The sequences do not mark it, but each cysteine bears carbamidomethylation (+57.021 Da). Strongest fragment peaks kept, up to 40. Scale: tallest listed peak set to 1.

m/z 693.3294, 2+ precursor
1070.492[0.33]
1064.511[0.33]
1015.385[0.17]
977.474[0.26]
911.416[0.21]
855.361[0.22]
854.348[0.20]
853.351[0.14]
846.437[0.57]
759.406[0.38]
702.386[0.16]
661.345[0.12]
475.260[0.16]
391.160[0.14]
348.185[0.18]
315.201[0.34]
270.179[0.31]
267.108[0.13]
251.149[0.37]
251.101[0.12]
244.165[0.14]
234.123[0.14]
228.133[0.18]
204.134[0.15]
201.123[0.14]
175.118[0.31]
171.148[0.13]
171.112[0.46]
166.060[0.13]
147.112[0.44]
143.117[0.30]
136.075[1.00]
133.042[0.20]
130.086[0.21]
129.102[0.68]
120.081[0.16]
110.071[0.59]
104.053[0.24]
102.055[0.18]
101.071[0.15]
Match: SAYSMSGGAVSGGVR, 98%
Modifications: none | Molecular formula: C56H92N18O21S | Monoisotopic mass: 1384.6405 Da | Precursor mass error: +2.7 ppm | Share of listed intensity explained: 35% | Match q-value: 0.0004 | Protein: Keratin, type I cytoskeletal 13-like (LOC115576003, A0A671WE89) | Location: 25-39 | Measured neutral mass: 1384.644 Da | Specificity: one end was not made by the enzyme | Stretches of unproven order: S1-Y3, G8-V10, S11-V14
Fragment matches: 104.05 imm M, 136.08 imm Y, 175.12 y1, 228.13 internal GAV, 391.16 b4-18, 475.26 y5, 702.39 y8, 759.41 y9, 846.44 y10, 977.47 y11, 1064.51 y12

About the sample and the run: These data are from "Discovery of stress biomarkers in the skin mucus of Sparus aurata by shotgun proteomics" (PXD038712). Material from Sparus aurata was analysed. Recorded for this sample: material: skin mucus; treatment: hypoxia. Proteins were proteolysed with trypsin. Analysis was carried out on Q Exactive.